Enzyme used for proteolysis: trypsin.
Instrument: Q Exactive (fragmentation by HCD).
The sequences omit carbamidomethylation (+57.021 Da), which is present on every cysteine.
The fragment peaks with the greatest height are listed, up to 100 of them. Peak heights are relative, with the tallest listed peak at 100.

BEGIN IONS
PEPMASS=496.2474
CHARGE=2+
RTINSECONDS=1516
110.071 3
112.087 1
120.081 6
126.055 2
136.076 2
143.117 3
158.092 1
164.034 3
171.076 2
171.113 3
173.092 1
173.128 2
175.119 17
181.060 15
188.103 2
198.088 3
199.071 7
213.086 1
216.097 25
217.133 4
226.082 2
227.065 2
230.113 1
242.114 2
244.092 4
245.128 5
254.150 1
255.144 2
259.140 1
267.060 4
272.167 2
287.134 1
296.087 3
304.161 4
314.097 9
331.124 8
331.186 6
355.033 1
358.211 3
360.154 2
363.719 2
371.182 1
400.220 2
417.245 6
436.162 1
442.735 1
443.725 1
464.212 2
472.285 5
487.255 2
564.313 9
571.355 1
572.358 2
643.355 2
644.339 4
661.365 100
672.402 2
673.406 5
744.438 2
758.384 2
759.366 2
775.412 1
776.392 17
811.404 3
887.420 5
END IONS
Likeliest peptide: SQDPFLER - 99%
Elemental formula: C43H66N12O15
Calculated monoisotopic mass: 990.4771 Da
Error: +3.2 ppm
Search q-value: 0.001
Observed mass: 990.480 Da
Order not shown by the fragments: S1-Q2
Interpreted peaks: 112.087: R-NH3 immonium; 120.081: F immonium; 158.092: y1-NH3; 175.119: y1; 188.103: a2; 198.088: b2-H2O; 199.071: b2-NH3; 213.086: internal-DP; 216.097: b2; 217.133: internal-PF-CO; 244.092: internal-QD; 245.128: internal-PF; 287.134: y2-NH3; 304.161: y2; 314.097: b3-NH3; 331.124: b3; 331.186: y5++; 358.211: internal-PFL; 360.154: internal-DPF; 400.220: y3-NH3; 417.245: y3; 443.725: y7-H2O++; 487.255: internal-PFLE; 564.313: y4; 643.355: y5-H2O; 644.339: y5-NH3; 661.365: y5; 758.384: y6-H2O; 759.366: y6-NH3; 776.392: y6; 887.420: y7-NH3